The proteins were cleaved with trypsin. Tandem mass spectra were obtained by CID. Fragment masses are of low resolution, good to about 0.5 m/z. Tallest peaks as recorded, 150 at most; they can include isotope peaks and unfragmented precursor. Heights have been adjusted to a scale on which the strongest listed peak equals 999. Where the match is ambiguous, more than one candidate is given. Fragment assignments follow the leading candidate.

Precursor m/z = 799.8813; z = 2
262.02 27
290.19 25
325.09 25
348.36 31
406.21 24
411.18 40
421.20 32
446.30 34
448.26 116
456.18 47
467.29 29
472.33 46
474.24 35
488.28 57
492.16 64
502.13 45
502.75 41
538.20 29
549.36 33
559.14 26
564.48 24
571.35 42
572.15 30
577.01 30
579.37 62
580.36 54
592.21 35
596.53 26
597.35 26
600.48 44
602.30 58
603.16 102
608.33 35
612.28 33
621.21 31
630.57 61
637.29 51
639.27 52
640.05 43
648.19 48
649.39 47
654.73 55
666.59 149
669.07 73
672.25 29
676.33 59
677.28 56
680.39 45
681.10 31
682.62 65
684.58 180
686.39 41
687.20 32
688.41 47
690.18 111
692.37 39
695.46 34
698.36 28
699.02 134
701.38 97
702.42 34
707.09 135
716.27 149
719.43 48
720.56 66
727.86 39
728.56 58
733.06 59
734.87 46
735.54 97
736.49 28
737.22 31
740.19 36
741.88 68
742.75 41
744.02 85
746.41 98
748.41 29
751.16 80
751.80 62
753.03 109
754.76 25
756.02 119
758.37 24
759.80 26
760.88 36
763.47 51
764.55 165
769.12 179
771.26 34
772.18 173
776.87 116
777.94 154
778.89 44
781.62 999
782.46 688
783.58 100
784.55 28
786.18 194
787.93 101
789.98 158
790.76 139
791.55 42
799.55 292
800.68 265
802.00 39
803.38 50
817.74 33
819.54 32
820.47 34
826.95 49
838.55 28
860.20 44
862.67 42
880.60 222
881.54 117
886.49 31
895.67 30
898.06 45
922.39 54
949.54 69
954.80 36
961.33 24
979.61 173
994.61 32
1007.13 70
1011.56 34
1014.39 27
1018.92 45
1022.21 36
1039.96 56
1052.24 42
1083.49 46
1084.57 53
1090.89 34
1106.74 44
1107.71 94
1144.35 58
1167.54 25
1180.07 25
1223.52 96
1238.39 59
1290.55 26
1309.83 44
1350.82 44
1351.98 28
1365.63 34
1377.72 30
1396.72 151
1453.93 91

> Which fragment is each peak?
y4 448.26; y5 +M 579.37; y6 +S 666.59; y7 +D 781.62; y8 +V 880.60; y9 +V 979.61; y10 +Q 1107.71; y12 +SD 1309.83; y13 +S 1396.72; y13 2+ 699.02; b3 +TTS 290.19; b7 719.43; y7-H2O 763.47; y7-NH3 764.55; y13-H2O 2+ 690.18; b5-H2O 474.24; b6-H2O 602.30; b7-H2O 701.38; b6-NH3 or y11-H2O 2+ 603.16; y8 isotope 881.54

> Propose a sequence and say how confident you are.
TTSSDQVVDSMSTIK [near certain, 99%]

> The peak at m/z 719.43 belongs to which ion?
The signal at m/z 719.43 is annotated b7: the first 7 residues (TTSSDQV), charge 1+.

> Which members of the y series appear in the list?
y4, y5, y6, y7, y8, y9, y10, y12 and y13.

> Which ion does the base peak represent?
The ion y7 accounts for m/z 781.62: the last 7 residues (DSMSTIK), charge 1+.

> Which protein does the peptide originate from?
D-alanyl-lipoteichoic acid acyltransferase DltB, MBOAT superfamily (SAMN02745229_01362, A0A1M5XVX1, Butyrivibrio fibrisolvens), residues 395 to 409.